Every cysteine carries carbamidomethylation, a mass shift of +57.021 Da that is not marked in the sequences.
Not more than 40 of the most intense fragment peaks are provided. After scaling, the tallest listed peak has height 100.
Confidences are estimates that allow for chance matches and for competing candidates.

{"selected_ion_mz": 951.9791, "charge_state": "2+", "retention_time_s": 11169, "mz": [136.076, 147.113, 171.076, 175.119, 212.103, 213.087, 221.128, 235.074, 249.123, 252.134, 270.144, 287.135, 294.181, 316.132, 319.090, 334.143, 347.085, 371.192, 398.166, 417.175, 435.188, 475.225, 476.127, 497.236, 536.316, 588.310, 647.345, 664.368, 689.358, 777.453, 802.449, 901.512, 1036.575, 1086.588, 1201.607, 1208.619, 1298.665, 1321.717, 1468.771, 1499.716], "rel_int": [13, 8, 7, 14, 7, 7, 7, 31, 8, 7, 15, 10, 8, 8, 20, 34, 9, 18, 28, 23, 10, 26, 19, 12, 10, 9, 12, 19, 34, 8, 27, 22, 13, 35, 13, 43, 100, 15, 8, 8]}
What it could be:
1. M(ox)SVTFIGN(deam)STAIQELFK (firm, 98%)
Mods: oxidation on M1 and deamidation on N8; Chemical formula: C85H135N19O28S; Mass error: -0.4 ppm; Intensity explained: 40%; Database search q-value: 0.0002; Observed mass: 1901.944 Da; Order not shown by the fragments: M1-S2, G7-N8, S9-A11, E14-L15
Peak labels: 147.113: y1; 171.076: b2-64; 235.074: b2; 270.144: b3-64; 294.181: y2; 316.132: b3-18; 334.143: b3; 371.192: b4-64; 417.175: b4-18; 435.188: b4; 536.316: y4; 647.345: y5-17; 664.368: y5; 777.453: y6; 1036.575: y9; 1208.619: y11; 1321.717: y12; 1468.771: y13

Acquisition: Species of origin: Schistosoma mansoni. The sample: material: male posterior third (back end); time: adult, 45 days after mouse infection; sex: male. Proteolysis: trypsin.